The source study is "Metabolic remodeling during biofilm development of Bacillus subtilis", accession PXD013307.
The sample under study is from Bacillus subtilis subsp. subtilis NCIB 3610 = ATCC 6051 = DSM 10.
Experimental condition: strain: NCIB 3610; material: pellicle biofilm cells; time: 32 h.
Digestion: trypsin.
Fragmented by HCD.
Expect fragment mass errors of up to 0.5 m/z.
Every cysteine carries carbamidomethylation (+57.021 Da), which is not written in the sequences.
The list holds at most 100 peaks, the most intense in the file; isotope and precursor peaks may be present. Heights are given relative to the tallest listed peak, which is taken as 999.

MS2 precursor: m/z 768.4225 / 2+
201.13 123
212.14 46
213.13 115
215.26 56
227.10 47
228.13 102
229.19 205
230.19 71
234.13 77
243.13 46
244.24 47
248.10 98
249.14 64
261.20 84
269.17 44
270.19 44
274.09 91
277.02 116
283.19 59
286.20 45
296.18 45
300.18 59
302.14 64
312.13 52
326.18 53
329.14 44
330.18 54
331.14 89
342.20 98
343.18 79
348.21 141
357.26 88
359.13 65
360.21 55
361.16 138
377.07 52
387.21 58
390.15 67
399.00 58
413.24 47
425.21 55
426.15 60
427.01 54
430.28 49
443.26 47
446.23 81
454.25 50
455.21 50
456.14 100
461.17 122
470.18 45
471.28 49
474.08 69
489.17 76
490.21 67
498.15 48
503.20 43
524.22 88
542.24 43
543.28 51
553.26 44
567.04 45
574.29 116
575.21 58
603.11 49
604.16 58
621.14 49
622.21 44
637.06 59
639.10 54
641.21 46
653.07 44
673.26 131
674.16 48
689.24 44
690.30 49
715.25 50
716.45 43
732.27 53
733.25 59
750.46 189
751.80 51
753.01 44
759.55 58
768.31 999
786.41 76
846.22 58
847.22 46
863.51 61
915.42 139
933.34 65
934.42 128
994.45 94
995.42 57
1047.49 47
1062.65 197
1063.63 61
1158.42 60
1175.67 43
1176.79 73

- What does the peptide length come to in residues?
  A total of 15 residues.

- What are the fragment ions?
  228.13 b_3-H2O, 243.13 y_3-H2O, 261.20 y_3, 330.18 y_4-H2O, 348.21 y_4, 361.16 b_4, 443.26 y_5-H2O, 456.14 b_5-H2O, 461.17 y_5, 474.08 b_5, 574.29 y_6, 575.21 y_6 M+1, 621.14 b_6, 673.26 y_7, 674.16 y_7 M+1, 732.27 b_7-H2O, 750.46 b_7, 759.55 precursor-H2O(2+), 786.41 y_8, 863.51 b_8, 915.42 y_9, 1062.65 y_10, 1063.63 y_10 M+1, 1175.67 y_11

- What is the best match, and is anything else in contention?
  1. STGDLFEIVLLSGGK - 0.99

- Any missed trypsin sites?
  No.

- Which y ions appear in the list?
  y3, y4, y5, y6, y7, y8, y9, y10 and y11.

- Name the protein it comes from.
  Quercetin 2,3-dioxygenase (qdoI, P42106), residues 41 to 55.

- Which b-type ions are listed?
  b4, b5, b6, b7 and b8.